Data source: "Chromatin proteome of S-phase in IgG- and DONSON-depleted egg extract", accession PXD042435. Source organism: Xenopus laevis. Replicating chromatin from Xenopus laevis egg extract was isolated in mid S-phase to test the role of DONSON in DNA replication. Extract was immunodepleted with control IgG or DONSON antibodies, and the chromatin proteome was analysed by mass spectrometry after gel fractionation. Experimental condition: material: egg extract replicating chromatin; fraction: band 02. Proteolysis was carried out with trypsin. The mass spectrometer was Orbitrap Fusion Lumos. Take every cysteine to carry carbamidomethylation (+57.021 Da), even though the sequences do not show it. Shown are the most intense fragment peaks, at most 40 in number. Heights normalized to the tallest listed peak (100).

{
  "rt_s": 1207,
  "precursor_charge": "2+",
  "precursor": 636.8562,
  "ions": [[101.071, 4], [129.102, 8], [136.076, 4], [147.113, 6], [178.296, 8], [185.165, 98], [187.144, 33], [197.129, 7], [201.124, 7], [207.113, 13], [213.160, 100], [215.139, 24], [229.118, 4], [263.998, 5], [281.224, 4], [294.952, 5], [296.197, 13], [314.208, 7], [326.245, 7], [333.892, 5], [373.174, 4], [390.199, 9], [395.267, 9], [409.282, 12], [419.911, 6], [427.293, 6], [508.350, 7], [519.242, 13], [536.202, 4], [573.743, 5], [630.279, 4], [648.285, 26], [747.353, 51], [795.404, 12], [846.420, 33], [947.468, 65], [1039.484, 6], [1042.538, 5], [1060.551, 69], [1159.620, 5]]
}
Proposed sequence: IVITVVEENEK
ID confidence: very high, 99%
Alternatives: none
Molecular formula: C56H97N13O20
Theoretical neutral mass: 1271.6973 Da
Precursor mass error: +0.4 ppm
Cleavages seen: 9 of 10
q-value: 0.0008
Labelled peaks: y1-H2O = 129.102 | y1 = 147.113 | a2 = 185.165 | int. IT-CO = 187.144 | int. IT-H2O = 197.129 | int. TV = 201.124 | b2 = 213.160 | int. IT = 215.139 | int. VE = 229.118 | int. VIT-H2O = 296.197 | int. VIT = 314.208 | b3 = 326.245 | y3-NH3 = 373.174 | y3 = 390.199 | b4-H2O = 409.282 | b4 = 427.293 | b5-H2O = 508.350 | y4 = 519.242 | y5-H2O = 630.279 | y5 = 648.285 | y6 = 747.353 | y7 = 846.420 | y8 = 947.468 | y9-H2O = 1042.538 | y9 = 1060.551 | y10 = 1159.620